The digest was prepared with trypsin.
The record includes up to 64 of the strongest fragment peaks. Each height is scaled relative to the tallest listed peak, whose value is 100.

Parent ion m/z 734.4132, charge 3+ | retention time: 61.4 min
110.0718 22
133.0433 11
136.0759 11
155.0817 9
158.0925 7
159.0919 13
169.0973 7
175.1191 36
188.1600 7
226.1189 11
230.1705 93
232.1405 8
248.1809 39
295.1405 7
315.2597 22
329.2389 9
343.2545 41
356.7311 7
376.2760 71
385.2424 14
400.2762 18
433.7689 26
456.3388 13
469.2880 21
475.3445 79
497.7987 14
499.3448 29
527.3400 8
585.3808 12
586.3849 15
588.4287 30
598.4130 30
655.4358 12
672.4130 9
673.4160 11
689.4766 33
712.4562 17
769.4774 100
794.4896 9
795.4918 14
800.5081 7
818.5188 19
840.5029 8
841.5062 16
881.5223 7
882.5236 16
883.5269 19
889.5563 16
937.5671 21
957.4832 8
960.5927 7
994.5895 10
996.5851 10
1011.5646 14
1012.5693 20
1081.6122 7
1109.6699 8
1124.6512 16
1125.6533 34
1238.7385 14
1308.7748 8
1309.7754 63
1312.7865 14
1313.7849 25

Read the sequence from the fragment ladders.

The uncharged mass of the precursor at m/z 734.4132 (3+) is 2200.218 Da.

From a start of water plus a proton (19.018), the y ions read from the C-terminal end:
y1 376.2760: +357.2582 = K(+229.16)
y2 475.3445: +99.0685 = V
y3 588.4287: +113.0842 = L/I
y4 689.4766: +101.0479 = T
y5 818.5188: +129.0422 = E
y6 889.5563: +71.0375 = A
y7 960.5927: +71.0364 = A
What is left from the last y ion to MH+: 1240.63 = a gap, left open

b-ion series, N-terminus onward, starting at 1.007 (a proton):
b1 329.2389: +328.2316 = V with the terminal +229.16
b2 400.2762: +71.0373 = A
b3 499.3448: +99.0686 = V
b4 598.4130: +99.0682 = V
b5 655.4358: +57.0228 = G
b6 712.4562: +57.0204 = G
b7 769.4774: +57.0212 = G
b9 937.5671: +168.0897 = a gap that could be A + P
b10 994.5895: +57.0224 = G
b11 1081.6122: +87.0227 = S

Across the two ladders, b 1081.6122 to the complement of y 960.5927: 160.03 = C(+57.02)

What the steps support is [TMT6plex]-VAVVGGG<gap 168.0897>GSC[Carbamidomethyl]AAETLVK[TMT6plex]; they leave the rest open. Read L as L or I.

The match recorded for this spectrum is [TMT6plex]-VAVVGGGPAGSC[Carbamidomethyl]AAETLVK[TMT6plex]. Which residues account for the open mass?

168.0897 Da is PA, whose residues add up to 168.090.
Peptide mass: 2200.229 Da (calculated).

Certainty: 99%
Peak assignments:
- y1 +K[TMT6plex], 376.2760
- y2 +V, 475.3445
- y3 +L, 588.4287
- y4 +T, 689.4766
- y5 +E, 818.5188
- y6 +A, 889.5563
- y7 +A, 960.5927
- b1 +[TMT6plex]-V, 329.2389
- b2 +A, 400.2762
- b3 +V, 499.3448
- b4 +V, 598.4130
- b5 +G, 655.4358
- b6 +G, 712.4562
- b7 +G, 769.4774
- b9 +PA, 937.5671
- b10 +G, 994.5895
- b11 +S, 1081.6122
- y5-H2O, 800.5081
- int. GPA, 226.1189
- immonium C(cam), 133.0433
- tag ion, 230.1705
Further peaks fit a co-eluting peptide: [TMT6plex]-LIESPAPGIIAR, 2+, precursor 733.45. Ions: y1 175.1191, b2 456.3388, b3 585.3808, b4 672.4130, y8 794.4896, b6 840.5029, y9 881.5223